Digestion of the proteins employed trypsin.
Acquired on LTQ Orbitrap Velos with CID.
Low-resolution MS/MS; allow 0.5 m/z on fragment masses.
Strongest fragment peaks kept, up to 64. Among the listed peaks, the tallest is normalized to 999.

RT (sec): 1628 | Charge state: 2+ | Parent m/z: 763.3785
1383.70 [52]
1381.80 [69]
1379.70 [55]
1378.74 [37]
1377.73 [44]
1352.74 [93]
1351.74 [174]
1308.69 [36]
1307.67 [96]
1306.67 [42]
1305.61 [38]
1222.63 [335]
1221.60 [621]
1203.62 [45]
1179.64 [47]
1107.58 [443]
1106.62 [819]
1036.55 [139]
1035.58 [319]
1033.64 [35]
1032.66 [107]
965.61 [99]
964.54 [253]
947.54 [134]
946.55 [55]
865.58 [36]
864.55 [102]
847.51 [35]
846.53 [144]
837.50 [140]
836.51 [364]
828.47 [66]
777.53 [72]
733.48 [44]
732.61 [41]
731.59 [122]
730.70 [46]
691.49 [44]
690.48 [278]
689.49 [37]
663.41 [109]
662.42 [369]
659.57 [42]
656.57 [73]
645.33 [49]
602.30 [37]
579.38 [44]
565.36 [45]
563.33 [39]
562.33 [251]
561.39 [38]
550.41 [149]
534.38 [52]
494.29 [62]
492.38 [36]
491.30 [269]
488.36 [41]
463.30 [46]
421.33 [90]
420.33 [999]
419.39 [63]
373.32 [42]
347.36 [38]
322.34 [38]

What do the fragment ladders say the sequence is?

The precursor, m/z 763.3785 with charge state 2+, has neutral mass 1524.742 Da.

The y ladder begins at 19.018 (water plus a proton) and is read from the C-terminus:
y? 347.36: +328.34 = a gap, not read here
y? 494.29: +146.93 = F
y? 565.36: +71.07 = A
y? 662.42: +97.06 = P
y? 836.51: +174.09 = maybe S + S
y? 964.54: +128.03 = Q
y? 1035.58: +71.04 = A
y? 1106.62: +71.04 = A
From: last y ion; to: whole peptide (MH+); difference: 419.13 = D with the terminal +304.21

b series, read from the N-terminus, beginning at a proton (1.007):
b1 420.33: +419.32 = D with the terminal +304.21
b2 491.30: +70.97 = A
b3 562.33: +71.03 = A
b4 690.48: +128.15 = Q
b5 777.53: +87.05 = S
b6 864.55: +87.02 = S
b8 1032.66: +168.11 = a gap (could be A + P, in either order)
b9 1179.64: +146.98 = F
b11 1351.74: +172.10 = a gap (could be A + T, or D + G, in either order)
Going from the last b ion to the whole peptide (MH+ minus water): 156.00 = R

The steps fix (itraq8)-DAAQSSPAF{172.10}R, where a mass stands for residues that they leave open.

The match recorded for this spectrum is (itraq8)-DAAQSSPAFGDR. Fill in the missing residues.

- GD: calculated 172.048, observed 172.10
The peptide's calculated mass is 1524.748 Da.

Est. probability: 99%
Assignments: 347.36 y3, 494.29 y4, 565.36 y5, 662.42 y6, 836.51 y8, 964.54 y9, 1035.58 y10, 1106.62 y11, 420.33 b1, 491.30 b2, 562.33 b3, 690.48 b4, 777.53 b5, 864.55 b6, 1032.66 b8, 1179.64 b9, 1351.74 b11, 645.33 y6-NH3, 946.55 y9-H2O, 947.54 y9-NH3, 846.53 b6-H2O, 463.30 a2, 534.38 a3, 421.33 b1 iso1, 492.38 b2 iso1, 563.33 b3 iso1, 663.41 y6 iso1, 691.49 b4 iso1, 837.50 y8 iso1, 865.58 b6 iso1, 965.61 y9 iso1, 1033.64 b8 iso1, 1036.55 y10 iso1, 1107.58 y11 iso1, 1352.74 b11 iso1